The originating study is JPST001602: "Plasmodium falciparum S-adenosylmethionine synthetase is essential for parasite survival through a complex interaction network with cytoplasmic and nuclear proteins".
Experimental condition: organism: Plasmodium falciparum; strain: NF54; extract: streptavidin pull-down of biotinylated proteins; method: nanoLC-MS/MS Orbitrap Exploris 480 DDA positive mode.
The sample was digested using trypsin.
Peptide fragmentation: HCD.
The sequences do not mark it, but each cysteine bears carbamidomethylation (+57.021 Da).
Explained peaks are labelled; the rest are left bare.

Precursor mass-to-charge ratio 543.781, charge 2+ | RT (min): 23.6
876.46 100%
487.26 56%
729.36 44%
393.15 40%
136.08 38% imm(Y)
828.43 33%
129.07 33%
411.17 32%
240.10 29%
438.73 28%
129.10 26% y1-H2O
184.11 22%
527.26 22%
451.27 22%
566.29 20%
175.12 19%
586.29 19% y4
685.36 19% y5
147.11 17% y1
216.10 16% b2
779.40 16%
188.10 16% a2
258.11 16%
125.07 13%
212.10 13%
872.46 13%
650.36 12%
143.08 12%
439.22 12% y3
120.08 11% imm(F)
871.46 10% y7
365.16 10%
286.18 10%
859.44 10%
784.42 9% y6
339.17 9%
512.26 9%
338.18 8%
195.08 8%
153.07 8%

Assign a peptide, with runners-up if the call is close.
* NTSVVFYEK | 0.99

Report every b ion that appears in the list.
b2.

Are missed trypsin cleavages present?
Missed sites: 0.

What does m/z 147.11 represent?
It is y1 at m/z 147.11: the last residue (K), charge 1+.

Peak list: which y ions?
y1, y3, y4, y5, y6 and y7.